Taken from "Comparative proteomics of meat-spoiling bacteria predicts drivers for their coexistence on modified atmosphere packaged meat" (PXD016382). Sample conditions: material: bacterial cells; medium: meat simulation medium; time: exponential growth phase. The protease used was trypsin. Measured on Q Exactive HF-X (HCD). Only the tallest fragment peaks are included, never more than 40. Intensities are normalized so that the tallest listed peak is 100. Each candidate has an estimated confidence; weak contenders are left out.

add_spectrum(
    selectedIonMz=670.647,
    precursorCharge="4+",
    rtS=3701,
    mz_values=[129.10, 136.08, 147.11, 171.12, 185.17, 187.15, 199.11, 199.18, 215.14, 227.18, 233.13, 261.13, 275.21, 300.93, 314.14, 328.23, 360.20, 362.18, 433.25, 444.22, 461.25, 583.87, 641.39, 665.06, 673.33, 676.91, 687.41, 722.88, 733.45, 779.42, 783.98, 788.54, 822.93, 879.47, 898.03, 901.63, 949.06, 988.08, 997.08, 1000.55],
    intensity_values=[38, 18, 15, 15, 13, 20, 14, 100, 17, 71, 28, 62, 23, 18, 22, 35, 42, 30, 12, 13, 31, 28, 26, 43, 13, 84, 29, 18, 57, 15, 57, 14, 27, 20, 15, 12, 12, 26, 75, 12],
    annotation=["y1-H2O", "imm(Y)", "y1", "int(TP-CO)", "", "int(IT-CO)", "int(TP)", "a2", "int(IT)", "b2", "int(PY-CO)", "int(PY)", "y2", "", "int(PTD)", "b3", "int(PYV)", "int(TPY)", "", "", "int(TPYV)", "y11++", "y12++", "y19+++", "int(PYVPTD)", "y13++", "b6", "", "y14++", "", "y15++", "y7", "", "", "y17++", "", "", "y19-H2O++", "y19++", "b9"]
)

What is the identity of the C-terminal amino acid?
Lysine, symbol K.

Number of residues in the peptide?
Number of residues: 25.

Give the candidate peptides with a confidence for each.
LITPYVPTDLTIADAGHLTSVLLKK (0.99)